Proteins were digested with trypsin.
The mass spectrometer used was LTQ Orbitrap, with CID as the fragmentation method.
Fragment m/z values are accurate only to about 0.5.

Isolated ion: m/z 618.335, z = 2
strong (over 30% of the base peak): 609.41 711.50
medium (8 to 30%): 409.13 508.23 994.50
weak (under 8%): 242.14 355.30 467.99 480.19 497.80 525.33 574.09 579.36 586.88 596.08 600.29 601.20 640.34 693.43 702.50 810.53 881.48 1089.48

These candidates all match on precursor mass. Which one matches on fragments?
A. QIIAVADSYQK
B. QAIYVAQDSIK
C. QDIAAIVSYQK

Choice A, QIIAVADSYQK. The number of matched b and y ions is 11 for A, 1 for B and 3 for C.

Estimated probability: 0.99
Peaks accounted for: parent-H2O²⁺ = 609.41 | y6 or b7 = 711.50 | y4-NH3 or b5-NH3 = 508.23 | y9 = 994.50 | b4-NH3 = 409.13 | y8 = 881.48 | y7 = 810.53 | y5 = 640.34 | b6-NH3 = 579.36 | b3 = 355.30